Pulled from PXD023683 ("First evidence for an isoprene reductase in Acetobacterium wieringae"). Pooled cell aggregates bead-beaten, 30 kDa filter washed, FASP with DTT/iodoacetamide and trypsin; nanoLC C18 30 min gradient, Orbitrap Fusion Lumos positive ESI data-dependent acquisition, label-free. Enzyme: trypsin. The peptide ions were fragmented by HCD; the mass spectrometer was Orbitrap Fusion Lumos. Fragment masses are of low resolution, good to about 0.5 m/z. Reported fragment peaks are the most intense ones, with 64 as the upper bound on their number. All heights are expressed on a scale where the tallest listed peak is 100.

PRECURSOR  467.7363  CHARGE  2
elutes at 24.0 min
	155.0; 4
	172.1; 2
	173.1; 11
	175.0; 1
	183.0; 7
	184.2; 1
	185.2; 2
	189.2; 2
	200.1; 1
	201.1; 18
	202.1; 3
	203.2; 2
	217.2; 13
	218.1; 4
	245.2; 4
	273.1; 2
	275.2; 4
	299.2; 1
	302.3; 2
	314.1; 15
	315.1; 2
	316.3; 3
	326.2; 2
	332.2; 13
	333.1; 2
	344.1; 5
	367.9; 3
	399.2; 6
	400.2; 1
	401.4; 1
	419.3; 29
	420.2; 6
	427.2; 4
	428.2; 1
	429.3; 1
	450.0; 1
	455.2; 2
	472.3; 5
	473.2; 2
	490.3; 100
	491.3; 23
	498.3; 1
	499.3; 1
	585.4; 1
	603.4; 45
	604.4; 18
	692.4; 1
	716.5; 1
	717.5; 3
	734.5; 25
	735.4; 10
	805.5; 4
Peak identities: a_2 173.1; b_2-H2O 183.0; b_2 201.1; y_3 275.2; y_7 2+ 302.3; b_3-H2O 314.1; b_3 or y_4 332.2; y_8 2+ 367.9; y_5 419.3; y_5 isotope 420.2; b_4-H2O 427.2; b_4-H2O isotope 428.2; y_6-H2O 472.3; y_6 490.3; y_6 isotope 491.3; y_7 603.4; y_7 isotope 604.4; y_8 734.5; y_8 isotope 735.4; y_9 805.5
Possible identities: {"EAMIASGGAK": "99%"}
Modifications: none
Error: -1.0 ppm
Intensity explained: 81%
Backbone bonds with an ion: 6 of 9
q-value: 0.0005
Precursor neutral mass: 933.458 Da